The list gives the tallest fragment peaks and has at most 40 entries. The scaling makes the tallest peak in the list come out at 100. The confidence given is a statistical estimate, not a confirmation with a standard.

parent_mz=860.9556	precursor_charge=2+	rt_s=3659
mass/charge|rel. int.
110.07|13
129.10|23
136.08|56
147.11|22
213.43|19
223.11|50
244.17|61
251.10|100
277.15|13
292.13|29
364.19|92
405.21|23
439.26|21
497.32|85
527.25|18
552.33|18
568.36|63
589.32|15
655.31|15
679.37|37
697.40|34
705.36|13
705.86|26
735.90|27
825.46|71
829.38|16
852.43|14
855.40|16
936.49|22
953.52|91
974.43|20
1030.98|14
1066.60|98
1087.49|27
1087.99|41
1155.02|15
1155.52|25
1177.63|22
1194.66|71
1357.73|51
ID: SYLYQLQQEAPRPK (0.99)
PTMs: none; Matched intensity: 81%; Bonds covered: 11 of 13; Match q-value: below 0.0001; Protein match: Chimaerin (Chn2, Q3V2R3); Position in protein: 28-41; Organism: Mus musculus
Fragment ions:
b2	251.10
y9	1066.60
b3	364.19
y8	953.52
y4	497.32
y7	825.46
y10	1194.66
y5	568.36
y2	244.17
imm. Y	136.08
y11	1357.73
a2	223.11
y11(2+)	679.37
y6	697.40
int. YQ	292.13
y12(2+)	735.90
int. LYQ	405.21
y1-H2O	129.10
y8-NH3	936.49
y1	147.11
y10-NH3	1177.63
b4	527.25
b5	655.31
y10-NH3(2+)	589.32
p-NH3(2+)	852.43
int. YL	277.15

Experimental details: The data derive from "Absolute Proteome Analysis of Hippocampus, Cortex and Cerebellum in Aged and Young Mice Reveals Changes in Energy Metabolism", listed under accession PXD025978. This sample is of Mus musculus origin. Experimental condition: strain: C57BL/10J; extract: SDS lysate, MED FASP LysC and trypsin digest. The peptides result from digestion with trypsin. The instrument in this experiment was Q Exactive HF; ions were fragmented by HCD.